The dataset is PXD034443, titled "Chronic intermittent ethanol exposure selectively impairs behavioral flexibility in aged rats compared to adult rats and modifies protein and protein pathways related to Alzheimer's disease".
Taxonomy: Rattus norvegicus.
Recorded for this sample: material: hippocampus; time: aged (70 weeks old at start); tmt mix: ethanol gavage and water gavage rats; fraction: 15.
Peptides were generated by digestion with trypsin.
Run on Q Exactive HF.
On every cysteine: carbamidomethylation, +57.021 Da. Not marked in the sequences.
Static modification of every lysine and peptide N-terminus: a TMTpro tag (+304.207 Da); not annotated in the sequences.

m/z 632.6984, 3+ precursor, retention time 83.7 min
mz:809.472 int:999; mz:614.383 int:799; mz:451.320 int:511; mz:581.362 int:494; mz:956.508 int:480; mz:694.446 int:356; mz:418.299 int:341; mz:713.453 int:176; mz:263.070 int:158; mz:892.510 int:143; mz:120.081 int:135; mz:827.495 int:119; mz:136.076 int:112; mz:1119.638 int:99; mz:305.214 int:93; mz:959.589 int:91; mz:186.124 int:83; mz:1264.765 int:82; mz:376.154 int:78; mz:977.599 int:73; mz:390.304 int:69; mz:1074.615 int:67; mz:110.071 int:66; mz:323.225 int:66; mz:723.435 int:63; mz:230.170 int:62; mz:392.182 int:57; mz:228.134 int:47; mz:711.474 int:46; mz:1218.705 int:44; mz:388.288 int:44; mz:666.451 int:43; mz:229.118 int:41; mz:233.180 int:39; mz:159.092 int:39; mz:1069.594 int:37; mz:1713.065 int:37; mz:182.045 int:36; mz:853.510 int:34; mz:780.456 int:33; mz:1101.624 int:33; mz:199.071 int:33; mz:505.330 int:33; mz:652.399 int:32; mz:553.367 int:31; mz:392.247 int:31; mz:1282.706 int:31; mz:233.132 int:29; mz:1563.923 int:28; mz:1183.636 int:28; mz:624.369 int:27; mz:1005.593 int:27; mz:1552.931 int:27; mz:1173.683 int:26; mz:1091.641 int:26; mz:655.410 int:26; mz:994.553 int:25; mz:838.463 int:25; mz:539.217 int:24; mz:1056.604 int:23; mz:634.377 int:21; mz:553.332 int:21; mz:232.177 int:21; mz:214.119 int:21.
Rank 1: IYLDM[+15.9949]LNVYK (confidence 0.99)
Modified residues: oxidation on M5
Chemical formula: C76[13C]14H144N14[15N]4O23S
Mass error: +0.5 ppm
Share of listed intensity explained: 79%
Cleavages seen: 9 of 9
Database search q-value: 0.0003
Fragment annotation: 809.472 b4, 614.383 y2, 451.320 y1, 581.362 b2, 956.508 b5, 694.446 b3, 418.299 b1, 713.453 y3, 263.070 internal-DM[+15.9949], 892.510 b5-CH4SO, 827.495 y4, 136.076 imm. Y, 1119.638 b7-CH4SO, 305.214 tag ion, 186.124 internal-NV-CO, 376.154 internal-LDM[+15.9949], 390.304 a1, 392.182 internal-YLD, 228.134 internal-LN, 1218.705 b8-CH4SO, 666.451 a3, 229.118 internal-LD, 1069.594 b6, 553.367 a2, 1282.706 b8, 1183.636 b7, 1005.593 b6-CH4SO, 539.217 internal-YLDM[+15.9949], 214.119 internal-NV